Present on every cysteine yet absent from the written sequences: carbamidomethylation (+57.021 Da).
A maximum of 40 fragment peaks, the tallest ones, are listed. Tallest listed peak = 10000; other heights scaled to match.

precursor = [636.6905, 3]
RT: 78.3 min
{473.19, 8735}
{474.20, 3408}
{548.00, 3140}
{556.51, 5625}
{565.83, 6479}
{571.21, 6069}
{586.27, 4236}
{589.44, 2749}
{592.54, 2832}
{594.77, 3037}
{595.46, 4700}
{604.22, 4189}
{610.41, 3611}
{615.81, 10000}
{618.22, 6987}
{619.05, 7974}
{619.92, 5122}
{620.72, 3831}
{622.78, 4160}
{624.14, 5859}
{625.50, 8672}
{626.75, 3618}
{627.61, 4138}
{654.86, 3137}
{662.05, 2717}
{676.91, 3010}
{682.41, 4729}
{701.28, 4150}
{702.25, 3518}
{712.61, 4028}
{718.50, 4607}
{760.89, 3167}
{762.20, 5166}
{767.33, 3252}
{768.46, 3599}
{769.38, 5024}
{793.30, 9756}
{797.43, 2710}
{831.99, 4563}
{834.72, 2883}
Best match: DAALNAIQSPLLDIGIQR (0.90)
Monoisotopic mass: 1907.0476 Da | Bonds covered: 8 of 17 | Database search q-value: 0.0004 | Residues the ladder does not order: D1-L4, I7-Q8, S9-L11, G15-R18
Fragment ions:
{473.19, 8735} [y4+]
{474.20, 3408} [y4+ iso1]
{548.00, 3140} [b11++]
{556.51, 5625} [y10++]
{565.83, 6479} [?]
{571.21, 6069} [?]
{586.27, 4236} [y5+]
{589.44, 2749} [?]
{592.54, 2832} [?]
{594.77, 3037} [?]
{595.46, 4700} [?]
{604.22, 4189} [b12++]
{610.41, 3611} [?]
{615.81, 10000} [?]
{618.22, 6987} [?]
{619.05, 7974} [?]
{619.92, 5122} [?]
{620.72, 3831} [?]
{622.78, 4160} [?]
{624.14, 5859} [?]
{625.50, 8672} [?]
{626.75, 3618} [?]
{627.61, 4138} [?]
{654.86, 3137} [?]
{662.05, 2717} [b13++]
{676.91, 3010} [y12++]
{682.41, 4729} [?]
{701.28, 4150} [y6+]
{702.25, 3518} [?]
{712.61, 4028} [y13++]
{718.50, 4607} [b14++]
{760.89, 3167} [?]
{762.20, 5166} [?]
{767.33, 3252} [?]
{768.46, 3599} [?]
{769.38, 5024} [y14++]
{793.30, 9756} [?]
{797.43, 2710} [b8+]
{831.99, 4563} [?]
{834.72, 2883} [?]

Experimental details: Untargeted LC-MS runs of samples labelled Opuntia (prickly pear cactus), in two groups coded E and EndoR that were acquired on different occasions. The proteins had been digested by trypsin. The spectra were recorded with CID fragmentation. Fragment masses are of low resolution, good to about 0.5 m/z.